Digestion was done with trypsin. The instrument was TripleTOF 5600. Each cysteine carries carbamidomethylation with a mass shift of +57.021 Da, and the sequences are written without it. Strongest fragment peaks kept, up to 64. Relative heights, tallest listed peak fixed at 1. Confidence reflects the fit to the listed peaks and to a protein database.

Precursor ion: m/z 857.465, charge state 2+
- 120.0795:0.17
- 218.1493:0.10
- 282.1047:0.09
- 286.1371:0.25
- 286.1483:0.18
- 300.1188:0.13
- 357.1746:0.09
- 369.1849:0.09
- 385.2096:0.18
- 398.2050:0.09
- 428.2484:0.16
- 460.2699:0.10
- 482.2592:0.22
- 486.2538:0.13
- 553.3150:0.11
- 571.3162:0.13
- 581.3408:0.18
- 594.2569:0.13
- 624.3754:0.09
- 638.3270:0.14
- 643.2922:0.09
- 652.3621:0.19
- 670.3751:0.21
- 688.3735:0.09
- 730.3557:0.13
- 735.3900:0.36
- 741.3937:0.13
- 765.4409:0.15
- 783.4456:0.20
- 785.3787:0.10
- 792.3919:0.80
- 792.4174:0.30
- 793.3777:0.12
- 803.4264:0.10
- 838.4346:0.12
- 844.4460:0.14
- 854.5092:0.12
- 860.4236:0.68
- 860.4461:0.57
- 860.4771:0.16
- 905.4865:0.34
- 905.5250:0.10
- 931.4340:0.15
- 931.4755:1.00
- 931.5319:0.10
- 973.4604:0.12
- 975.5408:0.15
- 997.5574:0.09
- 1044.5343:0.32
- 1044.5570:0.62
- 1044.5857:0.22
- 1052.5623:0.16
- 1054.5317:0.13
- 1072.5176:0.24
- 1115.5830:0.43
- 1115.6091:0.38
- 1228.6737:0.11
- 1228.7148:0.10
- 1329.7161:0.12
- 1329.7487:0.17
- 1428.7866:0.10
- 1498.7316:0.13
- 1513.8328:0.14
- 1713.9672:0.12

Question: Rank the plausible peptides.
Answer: ADVVTLALAGDIDEIAK, firm, 99%

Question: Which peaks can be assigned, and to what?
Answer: 218.15 = y2 +AK; 460.27 = y4 +EI; 803.43 = y7 +DID; 860.45 = y8 +G; 931.48 = y9 +A; 1044.56 = y10 +L; 1115.58 = y11 +A; 1228.67 = y12 +L; 1329.72 = y13 +T; 1428.79 = y14 +V; 286.14 = b3 +ADV; 385.21 = b4 +V; 486.25 = b5 +T; 670.38 = b7 +LA; 783.45 = b8 +L; 854.51 = b9 +A; 581.34 = b6-H2O; 652.36 = b7-H2O; 765.44 = b8-H2O; 357.17 = int LAGD

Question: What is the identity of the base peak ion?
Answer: The peak at m/z 931.4755 comes from y9, that is, the last 9 residues (AGDIDEIAK), charge 1+.

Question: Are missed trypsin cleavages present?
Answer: It has none.